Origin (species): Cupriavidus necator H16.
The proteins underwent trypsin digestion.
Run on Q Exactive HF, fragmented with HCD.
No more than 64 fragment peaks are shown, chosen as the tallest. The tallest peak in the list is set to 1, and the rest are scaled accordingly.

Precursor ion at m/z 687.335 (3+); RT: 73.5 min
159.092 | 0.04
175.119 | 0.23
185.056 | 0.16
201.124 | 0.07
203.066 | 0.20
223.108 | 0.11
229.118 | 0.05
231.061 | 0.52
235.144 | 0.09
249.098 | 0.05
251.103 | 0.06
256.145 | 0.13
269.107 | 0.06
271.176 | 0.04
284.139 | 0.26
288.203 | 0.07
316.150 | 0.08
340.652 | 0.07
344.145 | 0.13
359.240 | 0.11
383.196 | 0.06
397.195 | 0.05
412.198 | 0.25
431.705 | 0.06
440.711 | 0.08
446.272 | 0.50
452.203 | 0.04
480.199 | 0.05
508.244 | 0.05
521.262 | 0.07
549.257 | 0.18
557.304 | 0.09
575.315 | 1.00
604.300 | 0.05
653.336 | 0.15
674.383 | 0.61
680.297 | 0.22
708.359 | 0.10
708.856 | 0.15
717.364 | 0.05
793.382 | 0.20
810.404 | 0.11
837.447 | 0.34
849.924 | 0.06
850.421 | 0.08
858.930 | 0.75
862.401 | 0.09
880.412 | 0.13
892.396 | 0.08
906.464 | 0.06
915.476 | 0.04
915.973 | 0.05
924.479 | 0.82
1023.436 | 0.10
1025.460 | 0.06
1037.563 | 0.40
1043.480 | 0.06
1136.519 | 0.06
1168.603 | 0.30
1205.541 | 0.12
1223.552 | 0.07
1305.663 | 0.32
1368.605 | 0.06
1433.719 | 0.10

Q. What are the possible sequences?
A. DDLPWQHMLSYVESAIR
Confidence in the match: high, 99%

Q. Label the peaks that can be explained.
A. 159.09: immonium W | 175.12: y1 | 201.12: internal LS | 203.07: a2 | 223.11: internal SY-28 | 229.12: internal DL | 231.06: b2 | 251.10: internal SY | 256.15: internal PW-28 | 269.11: internal HM | 271.18: y2-17 | 284.14: internal PW | 288.20: y2 | 316.15: a3 | 344.15: b3 | 359.24: y3 | 412.20: internal PWQ | 446.27: y4 | 452.20: internal WQH | 549.26: internal PWQH | 557.30: y5-18 | 575.32: y5 | 653.34: y11^2 | 674.38: y6 | 680.30: internal PWQHM | 708.36: y12-18^2 | 708.86: y12-17^2 | 717.36: y12^2 | 793.38: internal PWQHML | 810.40: y13^2 | 837.45: y7 | 849.92: y14-18^2 | 850.42: y14-17^2 | 858.93: y14^2 | 892.40: b7 | 906.46: y8-18 | 915.48: y15^2 | 915.97: y15^2 M+1 | 924.48: y8 | 1023.44: b8 | 1037.56: y9 | 1136.52: b9 | 1168.60: y10 | 1205.54: b10-18 | 1223.55: b10 | 1305.66: y11 | 1368.61: b11-18 | 1433.72: y12